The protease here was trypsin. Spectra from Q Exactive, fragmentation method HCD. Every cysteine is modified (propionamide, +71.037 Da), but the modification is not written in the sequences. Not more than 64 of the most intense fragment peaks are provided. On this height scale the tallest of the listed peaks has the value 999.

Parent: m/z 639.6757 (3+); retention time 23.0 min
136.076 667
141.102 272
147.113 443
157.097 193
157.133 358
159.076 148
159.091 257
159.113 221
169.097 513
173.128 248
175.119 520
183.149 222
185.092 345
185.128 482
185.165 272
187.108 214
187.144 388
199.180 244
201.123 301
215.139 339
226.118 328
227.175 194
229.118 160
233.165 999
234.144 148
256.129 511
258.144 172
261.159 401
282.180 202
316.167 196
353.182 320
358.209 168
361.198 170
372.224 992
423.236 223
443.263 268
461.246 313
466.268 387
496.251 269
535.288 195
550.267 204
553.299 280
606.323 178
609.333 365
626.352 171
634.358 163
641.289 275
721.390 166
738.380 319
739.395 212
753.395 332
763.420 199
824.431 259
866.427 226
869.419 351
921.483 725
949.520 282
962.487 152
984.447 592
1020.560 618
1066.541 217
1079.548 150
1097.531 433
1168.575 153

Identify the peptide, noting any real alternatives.
- PSPAISVSVSAPAFYAPQK, 0.99

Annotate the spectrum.
y3 (372.224), y8 (921.483), immonium Y (136.076), int(SPA) (256.129), y1 (147.113), b5 (466.268), b2 (185.092), y6 (753.395), b4 (353.182), y8 2+ (461.246), b6 (553.299), y4 (443.263), y7 (824.431), b8 (739.395), int(PAFYA) (550.267), int(PAI) (282.180), int(PAF) (316.167), b6-H2O (535.288), a2 (157.097), y5 (606.323), y2-NH3 (258.144), b8-H2O (721.390), b7-H2O (634.358), y10 (1079.548)

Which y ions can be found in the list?
y1, y3, y4, y5, y6, y7, y8 and y10.

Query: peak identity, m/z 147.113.
Identity of m/z 147.113: y1 - the last residue (K), charge 1+.

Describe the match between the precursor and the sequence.
We calculate m/z 639.6754, so the error is +0.5 ppm.